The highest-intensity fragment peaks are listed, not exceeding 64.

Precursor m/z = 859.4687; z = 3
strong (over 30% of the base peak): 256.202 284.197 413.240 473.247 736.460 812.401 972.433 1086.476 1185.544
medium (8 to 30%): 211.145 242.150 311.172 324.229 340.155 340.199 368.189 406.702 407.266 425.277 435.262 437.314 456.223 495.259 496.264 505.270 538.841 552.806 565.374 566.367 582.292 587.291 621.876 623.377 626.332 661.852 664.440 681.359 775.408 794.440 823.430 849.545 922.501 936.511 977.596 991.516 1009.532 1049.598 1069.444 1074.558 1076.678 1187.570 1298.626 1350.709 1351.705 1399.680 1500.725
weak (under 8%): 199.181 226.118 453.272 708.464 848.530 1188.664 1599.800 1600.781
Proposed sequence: [Carbamidomethyl]-LLEPLIIQVTTLVNC[Carbamidomethyl]PQNPSNR
Conf.: moderate
Precursor neutral mass: 2575.384 Da
Fragment matches: 211.145 = int. PL, 226.118 = int. PQ, 242.150 = int. IQ, 256.202 = a2, 284.197 = b2, 324.229 = int. PLI, 406.702 = y7 2+, 413.240 = b3, 437.314 = int. PLII, 453.272 = int. LEPL, 456.223 = y4-NH3, 473.247 = y4, 565.374 = int. PLIIQ, 587.291 = y5, 623.377 = b5, 664.440 = int. PLIIQV, 708.464 = a6, 736.460 = b6, 812.401 = y7, 849.545 = b7, 972.433 = y8, 977.596 = b8, 1069.444 = y9-NH3, 1076.678 = b9, 1086.476 = y9, 1185.544 = y10, 1298.626 = y11, 1399.680 = y12, 1500.725 = y13, 1599.800 = y14

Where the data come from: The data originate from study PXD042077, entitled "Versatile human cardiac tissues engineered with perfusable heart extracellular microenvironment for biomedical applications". Sample species: Sus scrofa domesticus. The sample was digested using trypsin. Measured on Q Exactive HF (HCD).